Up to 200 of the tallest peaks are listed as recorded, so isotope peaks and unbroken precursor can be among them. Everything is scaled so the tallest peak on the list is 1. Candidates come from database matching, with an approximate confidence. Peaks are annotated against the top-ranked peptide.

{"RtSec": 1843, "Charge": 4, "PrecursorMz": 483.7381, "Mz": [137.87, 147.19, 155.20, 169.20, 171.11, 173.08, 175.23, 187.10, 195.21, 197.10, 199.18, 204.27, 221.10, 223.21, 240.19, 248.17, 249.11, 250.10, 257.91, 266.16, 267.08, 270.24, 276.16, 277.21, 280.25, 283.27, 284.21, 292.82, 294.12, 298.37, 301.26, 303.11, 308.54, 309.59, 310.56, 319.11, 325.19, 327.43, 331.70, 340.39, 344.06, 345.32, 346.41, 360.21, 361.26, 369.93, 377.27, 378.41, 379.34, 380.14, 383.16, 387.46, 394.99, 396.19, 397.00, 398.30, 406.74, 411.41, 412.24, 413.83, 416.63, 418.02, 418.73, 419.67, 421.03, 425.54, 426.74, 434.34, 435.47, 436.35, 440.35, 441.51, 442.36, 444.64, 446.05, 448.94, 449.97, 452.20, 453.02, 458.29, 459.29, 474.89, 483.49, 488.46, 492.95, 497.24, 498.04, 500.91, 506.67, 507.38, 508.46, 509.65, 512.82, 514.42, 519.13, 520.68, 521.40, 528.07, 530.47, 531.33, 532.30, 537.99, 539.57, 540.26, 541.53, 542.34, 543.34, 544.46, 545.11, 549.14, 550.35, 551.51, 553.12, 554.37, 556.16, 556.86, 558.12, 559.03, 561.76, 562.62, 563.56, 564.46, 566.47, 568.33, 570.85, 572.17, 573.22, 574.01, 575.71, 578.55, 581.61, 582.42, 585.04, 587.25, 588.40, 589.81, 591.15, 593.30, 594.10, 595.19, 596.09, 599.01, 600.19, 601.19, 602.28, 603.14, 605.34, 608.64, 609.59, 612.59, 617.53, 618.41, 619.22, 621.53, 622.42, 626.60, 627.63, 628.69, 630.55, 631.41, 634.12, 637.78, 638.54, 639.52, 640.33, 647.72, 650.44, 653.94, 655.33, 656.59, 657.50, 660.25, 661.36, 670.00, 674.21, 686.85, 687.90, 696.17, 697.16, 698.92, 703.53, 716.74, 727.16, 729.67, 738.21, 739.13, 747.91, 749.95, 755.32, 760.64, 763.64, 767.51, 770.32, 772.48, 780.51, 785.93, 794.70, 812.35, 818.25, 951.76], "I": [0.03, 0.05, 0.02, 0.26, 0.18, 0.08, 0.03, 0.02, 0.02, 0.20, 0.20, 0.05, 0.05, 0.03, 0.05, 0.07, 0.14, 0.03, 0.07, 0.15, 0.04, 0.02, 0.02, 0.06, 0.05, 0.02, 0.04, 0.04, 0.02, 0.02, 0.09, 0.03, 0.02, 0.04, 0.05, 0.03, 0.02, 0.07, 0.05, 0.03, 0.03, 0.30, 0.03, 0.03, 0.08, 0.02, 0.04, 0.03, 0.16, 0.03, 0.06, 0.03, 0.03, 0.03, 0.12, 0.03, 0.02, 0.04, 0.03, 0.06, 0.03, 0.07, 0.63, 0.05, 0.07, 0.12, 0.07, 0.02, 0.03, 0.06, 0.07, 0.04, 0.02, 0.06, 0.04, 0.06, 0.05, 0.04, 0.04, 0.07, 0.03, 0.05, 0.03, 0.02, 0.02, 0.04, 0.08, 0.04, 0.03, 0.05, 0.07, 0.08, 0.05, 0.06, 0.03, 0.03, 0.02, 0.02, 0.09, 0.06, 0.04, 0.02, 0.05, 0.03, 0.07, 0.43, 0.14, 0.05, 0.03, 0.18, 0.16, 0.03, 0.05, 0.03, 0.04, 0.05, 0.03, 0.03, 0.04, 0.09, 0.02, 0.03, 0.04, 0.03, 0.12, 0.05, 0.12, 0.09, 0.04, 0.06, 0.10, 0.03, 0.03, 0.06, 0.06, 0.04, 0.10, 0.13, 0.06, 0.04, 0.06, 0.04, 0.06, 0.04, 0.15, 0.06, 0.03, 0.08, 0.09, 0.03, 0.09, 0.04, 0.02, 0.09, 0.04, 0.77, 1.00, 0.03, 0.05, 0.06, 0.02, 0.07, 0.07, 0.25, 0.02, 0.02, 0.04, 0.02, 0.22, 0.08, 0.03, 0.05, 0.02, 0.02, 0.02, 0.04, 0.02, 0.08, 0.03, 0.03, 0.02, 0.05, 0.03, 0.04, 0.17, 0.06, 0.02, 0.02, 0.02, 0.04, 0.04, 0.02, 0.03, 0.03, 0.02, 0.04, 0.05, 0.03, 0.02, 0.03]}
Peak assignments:
- y1 +K, 147.19
- y3 +PT, 345.32
- y10 2+, 570.85
- y11 2+ +H, 639.52
- b2 +HQ, 266.16
- b3 +L, 379.34
- b4 +Y, 542.34
- b5 +I, 655.33
- b6 2+ +H, 397.00
- b10 3+, 425.54
- b12 2+ +SN, 738.21
- b2-NH3, 249.11
- b3-H2O, 361.26
- b4 M+1, 543.34
Best hit: HQLYIHETVNSNIPTK with a calcium ion in place of two protons (+37.947 Da); the site is not settled
Estimated confidence: 0.90
Precursor neutral mass: 1930.923 Da

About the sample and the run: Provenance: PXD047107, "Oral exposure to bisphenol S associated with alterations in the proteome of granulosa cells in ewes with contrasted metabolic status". Species: Ovis aries. Experimental condition: strain: Ile-de-France; material: granulosa cells from preovulatory follicles; fraction: gel band 2. The digest was prepared with trypsin. Acquisition instrument: LTQ Orbitrap Velos. Fragment masses are of low resolution, good to about 0.5 m/z.